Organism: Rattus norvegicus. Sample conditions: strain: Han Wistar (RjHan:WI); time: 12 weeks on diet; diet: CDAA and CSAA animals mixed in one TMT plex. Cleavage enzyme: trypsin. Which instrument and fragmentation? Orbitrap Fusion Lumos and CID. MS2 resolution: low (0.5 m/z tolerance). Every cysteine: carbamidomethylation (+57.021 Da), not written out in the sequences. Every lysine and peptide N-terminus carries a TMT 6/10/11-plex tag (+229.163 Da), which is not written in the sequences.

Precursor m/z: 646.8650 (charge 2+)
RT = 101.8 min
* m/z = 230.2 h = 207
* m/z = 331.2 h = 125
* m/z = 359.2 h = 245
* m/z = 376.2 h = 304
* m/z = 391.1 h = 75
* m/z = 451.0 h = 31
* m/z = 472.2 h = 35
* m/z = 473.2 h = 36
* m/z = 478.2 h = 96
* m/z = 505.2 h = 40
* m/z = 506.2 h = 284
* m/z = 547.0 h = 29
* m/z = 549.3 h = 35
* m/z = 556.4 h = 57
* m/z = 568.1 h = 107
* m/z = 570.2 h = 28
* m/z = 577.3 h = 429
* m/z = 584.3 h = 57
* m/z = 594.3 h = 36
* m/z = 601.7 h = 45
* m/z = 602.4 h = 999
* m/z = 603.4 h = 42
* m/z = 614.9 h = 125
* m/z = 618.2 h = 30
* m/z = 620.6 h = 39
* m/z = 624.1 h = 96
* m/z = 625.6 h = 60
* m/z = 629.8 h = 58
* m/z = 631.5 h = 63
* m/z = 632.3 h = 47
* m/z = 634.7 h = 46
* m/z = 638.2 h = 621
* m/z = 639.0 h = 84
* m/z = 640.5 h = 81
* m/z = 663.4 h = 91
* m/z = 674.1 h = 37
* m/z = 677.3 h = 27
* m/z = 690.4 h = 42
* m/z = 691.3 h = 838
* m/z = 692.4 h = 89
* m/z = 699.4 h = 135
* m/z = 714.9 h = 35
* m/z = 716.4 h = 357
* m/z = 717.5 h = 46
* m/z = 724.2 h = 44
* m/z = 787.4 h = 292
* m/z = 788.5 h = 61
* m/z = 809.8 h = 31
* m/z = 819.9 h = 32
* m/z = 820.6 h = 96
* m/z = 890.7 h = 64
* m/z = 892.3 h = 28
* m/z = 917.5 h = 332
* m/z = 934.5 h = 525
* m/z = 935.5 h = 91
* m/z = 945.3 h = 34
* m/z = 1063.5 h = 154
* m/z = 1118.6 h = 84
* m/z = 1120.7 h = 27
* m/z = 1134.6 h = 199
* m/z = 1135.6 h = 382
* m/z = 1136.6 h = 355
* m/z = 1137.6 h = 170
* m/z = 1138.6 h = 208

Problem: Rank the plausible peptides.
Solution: EFANPEK
Estimated probability: 0.99

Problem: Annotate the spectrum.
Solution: a1 331.2; b1 359.2; y1 376.2; a2 478.2; y2 505.2; b2 506.2; a3 549.3; b3 577.3; y3-H2O 584.3; y3 602.4; y3 isotope 603.4; prec-H2O++ 638.2; b4 691.3; b4 isotope 692.4; y4-NH3 699.4; y4 716.4; y4 isotope 717.5; y5 787.4; b6 917.5; y6 934.5; y6 isotope 935.5

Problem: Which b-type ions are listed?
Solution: b1, b2, b3, b4 and b6.

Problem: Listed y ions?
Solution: y1, y2, y3, y4, y5 and y6.

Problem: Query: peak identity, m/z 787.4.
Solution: For m/z 787.4, the assignment is y5: the last 5 residues (ANPEK), charge 1+.

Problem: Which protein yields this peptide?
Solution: Cytochrome P450 2C23 (Cyp2c23, P24470), residues 404 to 410; it is shared, with other genes numbering 1.